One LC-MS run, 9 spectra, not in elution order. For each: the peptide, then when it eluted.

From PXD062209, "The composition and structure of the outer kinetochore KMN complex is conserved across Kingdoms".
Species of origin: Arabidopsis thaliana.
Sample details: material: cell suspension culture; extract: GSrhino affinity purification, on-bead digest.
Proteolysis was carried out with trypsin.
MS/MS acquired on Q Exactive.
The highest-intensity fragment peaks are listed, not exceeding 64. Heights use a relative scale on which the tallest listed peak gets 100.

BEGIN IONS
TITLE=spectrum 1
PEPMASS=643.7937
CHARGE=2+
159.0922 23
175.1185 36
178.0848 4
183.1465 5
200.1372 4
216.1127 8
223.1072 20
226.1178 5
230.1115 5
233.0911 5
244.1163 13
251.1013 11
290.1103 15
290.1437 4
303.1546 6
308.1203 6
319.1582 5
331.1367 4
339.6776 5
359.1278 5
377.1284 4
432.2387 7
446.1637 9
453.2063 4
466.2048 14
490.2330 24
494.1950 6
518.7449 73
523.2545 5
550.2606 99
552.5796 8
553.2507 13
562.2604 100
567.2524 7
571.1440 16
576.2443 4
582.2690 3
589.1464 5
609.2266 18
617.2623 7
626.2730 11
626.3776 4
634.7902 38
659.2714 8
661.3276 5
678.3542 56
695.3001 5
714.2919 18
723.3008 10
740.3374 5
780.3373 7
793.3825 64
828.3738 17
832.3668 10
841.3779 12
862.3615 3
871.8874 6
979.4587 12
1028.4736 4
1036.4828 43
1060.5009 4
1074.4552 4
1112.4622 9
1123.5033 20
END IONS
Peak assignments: {"175.12": "y1 +R", "290.14": "y2 +D", "453.21": "y3 +Y", "550.26": "y4 +P", "678.35": "y5 +K", "339.68": "y5^2", "793.38": "y6 +D", "979.46": "y7 +W", "490.23": "y7^2", "1036.48": "y8 +G", "518.74": "y8^2", "1123.50": "y9 +S", "562.26": "y9^2", "251.10": "b2 +YS", "308.12": "b3 +G", "494.20": "b4 +W", "609.23": "b5 +D", "1112.46": "b9", "661.33": "y5-NH3", "553.25": "y9-H2O^2", "233.09": "b2-H2O", "290.11": "b3-H2O", "223.11": "a2", "466.20": "a4", "634.79": "parent-H2O^2", "331.14": "SGW internal", "446.16": "SGWD internal", "159.09": "Imm-W"}
Best hit: YSGWDKPYDR, almost certain, 99%
Eluted at 22.1 min

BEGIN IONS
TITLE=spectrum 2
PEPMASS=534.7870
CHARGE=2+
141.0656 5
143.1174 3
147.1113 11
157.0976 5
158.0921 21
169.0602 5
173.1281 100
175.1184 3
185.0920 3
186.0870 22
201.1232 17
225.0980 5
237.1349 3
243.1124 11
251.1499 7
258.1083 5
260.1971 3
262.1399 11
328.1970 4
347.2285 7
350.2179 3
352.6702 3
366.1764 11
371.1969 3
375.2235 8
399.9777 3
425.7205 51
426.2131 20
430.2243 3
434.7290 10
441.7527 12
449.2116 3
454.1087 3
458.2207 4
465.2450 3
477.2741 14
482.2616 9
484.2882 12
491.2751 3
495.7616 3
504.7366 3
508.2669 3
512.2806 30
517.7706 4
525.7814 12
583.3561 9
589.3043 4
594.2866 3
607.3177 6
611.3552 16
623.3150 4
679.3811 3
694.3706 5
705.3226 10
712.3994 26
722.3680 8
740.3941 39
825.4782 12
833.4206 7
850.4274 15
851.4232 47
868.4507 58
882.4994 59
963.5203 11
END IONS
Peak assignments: {"147.11": "y1 +K", "262.14": "y2 +D", "375.22": "y3 +L", "512.28": "y4 +H", "611.36": "y5 +V", "740.39": "y6 +E", "868.45": "y7 +Q", "434.73": "y7^2", "491.28": "y8^2 +L", "201.12": "b2 +SL", "458.22": "b4 +QE", "851.42": "y7-NH3", "425.72": "y7-H2O^2", "426.21": "y7-NH3^2", "963.52": "y8-H2O", "482.26": "y8-H2O^2", "173.13": "a2", "525.78": "parent-H2O^2", "237.13": "VH internal", "251.15": "HL internal", "258.11": "QE internal", "350.22": "VHL internal", "366.18": "EVH internal", "465.25": "VHLD internal"}
Best hit: SLQEVHLDK, almost certain, 99%
Likely co-fragmented peptide: NAGLEVHSLK, 2+, precursor 534.30. Ions: b2 186.09, y2 260.20, y3 347.23, y4 484.29, y5 583.36, y6 712.40, y7 825.48, y8 882.50
Eluted at 21.8 min

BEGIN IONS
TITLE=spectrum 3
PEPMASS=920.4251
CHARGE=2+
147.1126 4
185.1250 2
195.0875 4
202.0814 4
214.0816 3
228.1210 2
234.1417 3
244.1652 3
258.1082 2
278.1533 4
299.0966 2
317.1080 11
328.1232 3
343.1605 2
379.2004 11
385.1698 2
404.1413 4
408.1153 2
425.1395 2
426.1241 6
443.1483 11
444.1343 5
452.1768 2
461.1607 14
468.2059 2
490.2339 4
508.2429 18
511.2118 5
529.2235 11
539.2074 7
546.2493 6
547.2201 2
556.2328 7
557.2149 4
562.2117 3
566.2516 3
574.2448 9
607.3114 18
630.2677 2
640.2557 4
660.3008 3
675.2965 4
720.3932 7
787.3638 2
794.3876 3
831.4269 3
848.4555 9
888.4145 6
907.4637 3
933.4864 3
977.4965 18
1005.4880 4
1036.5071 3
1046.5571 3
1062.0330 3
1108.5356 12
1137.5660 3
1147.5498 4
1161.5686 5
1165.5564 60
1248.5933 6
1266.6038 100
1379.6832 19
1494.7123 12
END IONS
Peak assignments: {"147.11": "y1 +K", "278.15": "y2 +M", "379.20": "y3 +T", "508.24": "y4 +E", "607.31": "y5 +V", "720.39": "y6 +I", "848.46": "y7 +Q", "977.50": "y8 +E", "1108.54": "y9 +M", "1165.56": "y10 +G", "1266.60": "y11 +T", "1379.68": "y12 +I", "1494.71": "y13 +D", "461.16": "b5", "574.24": "b6 +I", "675.30": "b7 +T", "490.23": "y4-H2O", "831.43": "y7-NH3", "1147.55": "y10-H2O", "1248.59": "y11-H2O", "214.08": "b3-H2O", "328.12": "b4-H2O", "443.15": "b5-H2O", "444.13": "b5-NH3", "556.23": "b6-H2O", "557.21": "b6-NH3", "546.25": "a6", "202.08": "SN internal", "258.11": "EQ internal", "299.10": "SND-H2O internal", "317.11": "SND internal", "343.16": "NDI internal", "404.14": "SSND internal"}
Best hit: GSSNDITGMEQIVETMK, almost certain, 99%
Eluted at 43.3 min

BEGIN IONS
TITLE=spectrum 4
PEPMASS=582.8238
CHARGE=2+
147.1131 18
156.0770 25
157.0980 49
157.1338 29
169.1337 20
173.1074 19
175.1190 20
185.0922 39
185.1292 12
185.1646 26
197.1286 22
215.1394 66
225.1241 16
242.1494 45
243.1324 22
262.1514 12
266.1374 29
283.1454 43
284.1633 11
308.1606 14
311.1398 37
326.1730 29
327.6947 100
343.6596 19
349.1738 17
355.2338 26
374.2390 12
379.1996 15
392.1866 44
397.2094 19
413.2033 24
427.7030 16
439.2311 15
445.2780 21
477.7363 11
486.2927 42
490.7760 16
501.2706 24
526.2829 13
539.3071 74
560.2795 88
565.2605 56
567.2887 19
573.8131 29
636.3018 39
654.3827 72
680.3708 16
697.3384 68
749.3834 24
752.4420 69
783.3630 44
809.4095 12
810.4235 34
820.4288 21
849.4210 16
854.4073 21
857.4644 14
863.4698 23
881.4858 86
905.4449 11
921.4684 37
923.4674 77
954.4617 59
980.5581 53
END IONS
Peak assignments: {"147.11": "y1 +K", "374.24": "y3 +NL", "445.28": "y4 +A", "752.44": "y7 +GLH", "881.49": "y8 +E", "980.56": "y9 +V", "490.78": "y9^2", "539.31": "y10^2 +P", "185.09": "b2 +SP", "284.16": "b3 +V", "413.20": "b4 +E", "905.44": "b9", "863.47": "y8-H2O", "157.10": "a2", "573.81": "parent-H2O^2", "308.16": "PVE-H2O internal", "326.17": "PVE internal"}
Best hit: SPVEGLHANLK, almost certain, 99%
Eluted at 24.9 min

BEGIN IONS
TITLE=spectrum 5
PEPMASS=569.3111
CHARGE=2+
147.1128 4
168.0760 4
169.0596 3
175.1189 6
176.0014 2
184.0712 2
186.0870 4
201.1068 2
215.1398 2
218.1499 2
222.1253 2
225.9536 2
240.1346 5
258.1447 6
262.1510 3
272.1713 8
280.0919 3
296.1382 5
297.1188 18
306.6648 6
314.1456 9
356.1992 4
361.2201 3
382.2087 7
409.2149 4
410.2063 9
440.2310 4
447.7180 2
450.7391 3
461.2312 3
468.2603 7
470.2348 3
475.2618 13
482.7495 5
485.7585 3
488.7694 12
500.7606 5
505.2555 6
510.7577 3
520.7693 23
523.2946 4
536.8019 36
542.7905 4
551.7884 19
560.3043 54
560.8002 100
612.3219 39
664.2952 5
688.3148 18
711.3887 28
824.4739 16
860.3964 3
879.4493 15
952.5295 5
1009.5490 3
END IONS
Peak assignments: {"175.12": "y1 +R", "262.15": "y2 +S", "361.22": "y3 +V", "475.26": "y4 +N", "612.32": "y5 +H", "306.66": "y5^2", "711.39": "y6 +V", "356.20": "y6^2", "824.47": "y7 +I", "952.53": "y8 +Q", "1009.55": "y9 +G", "186.09": "b2 +QG", "314.15": "b3 +Q", "468.26": "y8-NH3^2", "168.08": "b2-H2O", "169.06": "b2-NH3", "296.14": "b3-H2O", "297.12": "b3-NH3", "409.21": "b4-H2O", "410.21": "b4-NH3", "560.30": "parent-H2O^2", "560.80": "parent-NH3^2"}
Best hit: QGQIVHNVSR, almost certain, 99%
Eluted at 13.6 min

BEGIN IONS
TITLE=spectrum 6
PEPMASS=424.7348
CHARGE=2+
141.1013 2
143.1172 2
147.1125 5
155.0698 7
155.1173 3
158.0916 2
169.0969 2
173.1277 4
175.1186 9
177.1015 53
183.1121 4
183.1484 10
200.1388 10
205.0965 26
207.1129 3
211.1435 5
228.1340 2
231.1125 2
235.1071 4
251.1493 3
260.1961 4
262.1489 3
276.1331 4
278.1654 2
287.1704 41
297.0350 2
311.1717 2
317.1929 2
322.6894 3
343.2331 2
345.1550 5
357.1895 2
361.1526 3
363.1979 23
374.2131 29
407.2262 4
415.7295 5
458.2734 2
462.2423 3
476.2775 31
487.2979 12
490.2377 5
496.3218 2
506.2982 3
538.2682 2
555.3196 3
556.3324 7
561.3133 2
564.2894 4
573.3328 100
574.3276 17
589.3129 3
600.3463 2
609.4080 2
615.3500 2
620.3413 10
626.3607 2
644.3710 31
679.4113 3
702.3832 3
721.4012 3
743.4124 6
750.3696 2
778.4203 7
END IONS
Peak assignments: {"175.12": "y1 +R", "262.15": "y2 +S", "363.20": "y3 +T", "476.28": "y4 +L", "573.33": "y5 +P", "287.17": "y5^2", "276.13": "b2 +KM(ox)", "158.09": "y1-NH3", "458.27": "y4-H2O", "555.32": "y5-H2O", "278.17": "y5-H2O^2", "415.73": "parent-H2O^2", "183.15": "PL-CO internal", "211.14": "PL internal"}
Best hit: KM(ox)PLTSR, highly likely, 85%
Eluted at 27.4 min

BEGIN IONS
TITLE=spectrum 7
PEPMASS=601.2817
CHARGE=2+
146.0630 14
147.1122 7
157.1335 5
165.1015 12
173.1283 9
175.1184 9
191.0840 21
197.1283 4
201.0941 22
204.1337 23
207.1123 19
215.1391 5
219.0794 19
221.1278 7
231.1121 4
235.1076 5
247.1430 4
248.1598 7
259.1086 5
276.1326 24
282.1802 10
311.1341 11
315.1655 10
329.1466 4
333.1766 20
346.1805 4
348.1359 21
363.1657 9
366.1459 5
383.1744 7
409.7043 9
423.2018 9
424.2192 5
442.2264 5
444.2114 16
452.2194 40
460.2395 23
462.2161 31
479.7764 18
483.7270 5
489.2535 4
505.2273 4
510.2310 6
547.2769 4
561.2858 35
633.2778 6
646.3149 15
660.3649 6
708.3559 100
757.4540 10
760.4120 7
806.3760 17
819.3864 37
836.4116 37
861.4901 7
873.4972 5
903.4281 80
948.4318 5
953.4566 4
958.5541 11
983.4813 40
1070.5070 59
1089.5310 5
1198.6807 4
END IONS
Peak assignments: {"147.11": "y1 +K", "204.13": "y2 +G", "333.18": "y3 +E", "462.22": "y4 +E", "561.29": "y5 +V", "708.36": "y6 +F", "836.41": "y7 +Q", "983.48": "y8 +F", "1070.51": "y9 +S", "219.08": "b2 +MS", "366.15": "b3 +F", "315.17": "y3-H2O", "444.21": "y4-H2O", "819.39": "y7-NH3", "409.70": "y7-H2O^2", "483.73": "y8-NH3^2", "348.14": "b3-H2O", "191.08": "a2", "207.11": "SF-CO internal", "235.11": "SF internal", "247.14": "FV internal", "276.13": "FQ internal", "363.17": "SFQ internal", "423.20": "FQF internal", "505.23": "FVEE internal", "510.23": "SFQF internal"}
Best hit: MSFQFVEEGK, almost certain, 99%
Eluted at 36.6 min

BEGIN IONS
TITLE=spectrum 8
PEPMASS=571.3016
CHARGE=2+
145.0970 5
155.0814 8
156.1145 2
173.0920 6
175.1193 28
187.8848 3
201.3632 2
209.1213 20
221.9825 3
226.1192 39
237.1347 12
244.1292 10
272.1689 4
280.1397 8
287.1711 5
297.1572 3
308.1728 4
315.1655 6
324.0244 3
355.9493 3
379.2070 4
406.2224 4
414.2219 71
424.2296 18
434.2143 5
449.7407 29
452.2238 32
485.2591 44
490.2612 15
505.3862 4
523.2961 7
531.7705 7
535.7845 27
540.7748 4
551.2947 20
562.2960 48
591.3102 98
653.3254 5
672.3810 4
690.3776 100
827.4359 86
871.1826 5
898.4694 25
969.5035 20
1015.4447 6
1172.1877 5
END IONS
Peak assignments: {"175.12": "y1 +R", "490.26": "y4 +TVD", "591.31": "y5 +T", "690.38": "y6 +V", "827.44": "y7 +H", "414.22": "y7^2", "898.47": "y8 +A", "449.74": "y8^2", "969.50": "y9 +A", "485.26": "y9^2", "535.78": "y10^2 +T", "173.09": "b2 +AT", "244.13": "b3 +A", "315.17": "b4 +A", "452.22": "b5 +H", "551.29": "b6 +V", "155.08": "b2-H2O", "226.12": "b3-H2O", "297.16": "b4-H2O", "434.21": "b5-H2O", "145.10": "a2", "287.17": "a4", "424.23": "a5", "523.30": "a6", "562.30": "parent-H2O^2", "237.13": "HV internal", "280.14": "AAH internal", "308.17": "AHV internal", "379.21": "AAHV internal"}
Best hit: ATAAHVTTVDR, almost certain, 99%
Eluted at 13.0 min

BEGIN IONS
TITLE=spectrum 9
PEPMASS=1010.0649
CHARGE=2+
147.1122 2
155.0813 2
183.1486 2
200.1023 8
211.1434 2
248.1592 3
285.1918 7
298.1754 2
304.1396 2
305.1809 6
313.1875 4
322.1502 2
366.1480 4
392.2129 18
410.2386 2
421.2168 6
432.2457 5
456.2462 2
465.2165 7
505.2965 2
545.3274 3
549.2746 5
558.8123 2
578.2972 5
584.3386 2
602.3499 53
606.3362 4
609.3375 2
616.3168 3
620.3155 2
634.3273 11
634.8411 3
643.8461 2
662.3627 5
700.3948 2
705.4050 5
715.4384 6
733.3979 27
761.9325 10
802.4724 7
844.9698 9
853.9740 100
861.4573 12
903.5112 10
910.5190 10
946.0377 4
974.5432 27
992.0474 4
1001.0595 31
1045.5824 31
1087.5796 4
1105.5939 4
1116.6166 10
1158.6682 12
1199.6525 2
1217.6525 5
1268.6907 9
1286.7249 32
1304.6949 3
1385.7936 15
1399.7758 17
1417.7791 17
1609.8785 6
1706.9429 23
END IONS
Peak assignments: {"147.11": "y1 +K", "248.16": "y2 +T", "305.18": "y3 +G", "392.21": "y4 +S", "505.30": "y5 +I", "602.35": "y6 +P", "715.44": "y7 +L", "802.47": "y8 +S", "903.51": "y9 +T", "1158.67": "y12 +LAA", "1286.72": "y13 +Q", "1385.79": "y14 +V", "761.93": "y15^2 +H", "1609.88": "y16 +S", "1706.94": "y17 +P", "853.97": "y17^2", "910.52": "y18^2 +L", "946.04": "y19^2 +A", "200.10": "b3 +AGA", "313.19": "b4 +L", "410.24": "b5 +P", "634.33": "b7 +SH", "733.40": "b8 +V", "861.46": "b9 +Q", "974.54": "b10 +L", "1045.58": "b11 +A", "1116.62": "b12 +A", "558.81": "b12^2", "1217.65": "b13 +T", "609.34": "b13^2", "1304.69": "b14 +S", "1417.78": "b15 +L", "584.34": "y6-H2O", "844.97": "y17-H2O^2", "616.32": "b7-H2O", "1199.65": "b13-H2O", "643.85": "b14-H2O^2", "1399.78": "b15-H2O", "700.39": "b15-H2O^2", "285.19": "a4", "606.34": "a7", "705.41": "a8", "1001.06": "parent-H2O^2", "183.15": "LP-CO internal", "211.14": "LP internal", "298.18": "LPS internal", "304.14": "PSH-H2O internal", "322.15": "PSH internal", "421.22": "PSHV internal", "456.25": "PISGT internal", "549.27": "PSHVQ internal", "662.36": "PSHVQL internal"}
Best hit: AGALPSHVQLAATSLPISGTK, almost certain, 99%
Eluted at 39.4 min